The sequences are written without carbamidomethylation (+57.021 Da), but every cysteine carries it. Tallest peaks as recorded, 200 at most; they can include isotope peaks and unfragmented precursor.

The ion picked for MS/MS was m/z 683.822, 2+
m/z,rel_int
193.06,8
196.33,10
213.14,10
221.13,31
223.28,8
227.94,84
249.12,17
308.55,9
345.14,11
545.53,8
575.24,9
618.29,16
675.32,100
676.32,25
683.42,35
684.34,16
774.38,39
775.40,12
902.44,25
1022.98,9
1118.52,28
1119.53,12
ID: TFSEQVGGGSGGAGR [0.90]
PTMs: none; Molecular formula: C55H87N19O22; Intensity explained: 60%; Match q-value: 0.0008; Neutral mass: 1365.629 Da; Order taken from the database: T1-F2, S3-E4, G8-R15
Matched peaks: 221.13 (a2); 249.12 (b2); 345.14 (internal SEQ); 575.24 (b5-H2O); 618.29 (y8); 675.32 (y9); 676.32 (y9 13C); 774.38 (y10); 902.44 (y11); 1118.52 (y13); 1119.53 (y13 13C)

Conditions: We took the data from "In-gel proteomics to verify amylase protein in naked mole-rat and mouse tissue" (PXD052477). Organisms in this study: Mus musculus and Heterocephalus glaber. Experimental condition: extract: in-gel tryptic digest. enzyme=trypsin. The spectra come from Orbitrap Exploris 480, and fragmentation was by HCD.